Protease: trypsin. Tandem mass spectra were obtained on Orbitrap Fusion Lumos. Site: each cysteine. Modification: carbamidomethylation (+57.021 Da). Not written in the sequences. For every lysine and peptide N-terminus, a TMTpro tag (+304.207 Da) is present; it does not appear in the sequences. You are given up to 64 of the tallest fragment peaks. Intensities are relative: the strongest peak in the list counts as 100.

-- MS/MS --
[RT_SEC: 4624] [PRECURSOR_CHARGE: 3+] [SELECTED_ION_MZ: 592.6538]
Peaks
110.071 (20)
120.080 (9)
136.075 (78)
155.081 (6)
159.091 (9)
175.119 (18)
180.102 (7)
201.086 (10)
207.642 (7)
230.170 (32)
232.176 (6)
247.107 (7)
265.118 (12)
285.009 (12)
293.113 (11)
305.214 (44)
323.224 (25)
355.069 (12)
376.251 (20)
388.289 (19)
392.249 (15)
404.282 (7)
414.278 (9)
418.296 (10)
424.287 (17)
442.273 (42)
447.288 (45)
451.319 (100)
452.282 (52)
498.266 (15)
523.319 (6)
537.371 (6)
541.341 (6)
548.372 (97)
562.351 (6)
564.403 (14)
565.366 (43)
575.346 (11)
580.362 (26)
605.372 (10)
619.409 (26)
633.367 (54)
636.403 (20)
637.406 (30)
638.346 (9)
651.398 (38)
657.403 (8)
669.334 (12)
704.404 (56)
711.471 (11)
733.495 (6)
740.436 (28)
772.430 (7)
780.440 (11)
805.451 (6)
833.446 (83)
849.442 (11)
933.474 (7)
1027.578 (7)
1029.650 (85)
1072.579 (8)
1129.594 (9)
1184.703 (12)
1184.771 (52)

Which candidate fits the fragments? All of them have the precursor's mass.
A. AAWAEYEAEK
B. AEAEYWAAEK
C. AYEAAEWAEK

AAWAEYEAEK, candidate A. The counts of b and y ions that match are 9 for A, 4 for B and 4 for C.

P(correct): 99%
Fragment annotation: immonium Y at 136.075, immonium W at 159.091, whole tag at 305.214, b1+ at 376.251, b2+ at 447.288, y1+ at 451.319, y2-H2O+ at 562.351, y2+ at 580.362, a3+ at 605.372, b3+ at 633.367, y3+ at 651.398, b4+ at 704.404, y4+ at 780.440, a5+ at 805.451, b5+ at 833.446